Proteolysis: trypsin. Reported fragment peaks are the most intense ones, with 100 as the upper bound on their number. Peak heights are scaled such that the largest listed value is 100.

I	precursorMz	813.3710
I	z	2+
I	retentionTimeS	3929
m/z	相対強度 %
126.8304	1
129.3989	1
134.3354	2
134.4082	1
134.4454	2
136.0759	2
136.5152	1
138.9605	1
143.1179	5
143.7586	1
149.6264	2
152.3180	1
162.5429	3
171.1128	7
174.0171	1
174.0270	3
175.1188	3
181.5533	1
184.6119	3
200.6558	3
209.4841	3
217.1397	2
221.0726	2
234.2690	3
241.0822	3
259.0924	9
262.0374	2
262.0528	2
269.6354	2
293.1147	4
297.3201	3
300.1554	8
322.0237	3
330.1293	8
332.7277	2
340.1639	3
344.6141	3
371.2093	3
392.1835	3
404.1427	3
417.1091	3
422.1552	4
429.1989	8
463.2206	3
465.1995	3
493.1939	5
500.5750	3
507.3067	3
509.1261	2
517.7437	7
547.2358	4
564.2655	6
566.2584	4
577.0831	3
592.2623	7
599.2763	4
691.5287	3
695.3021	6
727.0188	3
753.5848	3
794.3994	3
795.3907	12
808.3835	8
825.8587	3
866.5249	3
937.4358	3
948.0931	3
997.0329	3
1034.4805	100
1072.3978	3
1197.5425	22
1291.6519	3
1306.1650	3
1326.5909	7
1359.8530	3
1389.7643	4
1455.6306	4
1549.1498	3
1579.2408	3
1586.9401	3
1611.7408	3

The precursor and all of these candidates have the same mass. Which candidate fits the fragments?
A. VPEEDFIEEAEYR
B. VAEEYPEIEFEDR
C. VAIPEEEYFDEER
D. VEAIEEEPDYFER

B, peptide VAEEYPEIEFEDR.

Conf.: firm
Identified fragments:
136.0759 → imm. Y
143.1179 → a2
171.1128 → b2
175.1188 → y1
241.0822 → EE-H2O internal
259.0924 → EE internal
293.1147 → EY internal
300.1554 → b3
330.1293 → AEE internal
404.1427 → EEY-H2O internal
422.1552 → EEY internal
429.1989 → b4
493.1939 → AEEY internal
517.7437 → y8++
564.2655 → a5
566.2584 → y4
592.2623 → b5
599.2763 → y9++
695.3021 → y5
808.3835 → y6
937.4358 → y7
1034.4805 → y8
1197.5425 → y9
1326.5909 → y10
1455.6306 → y11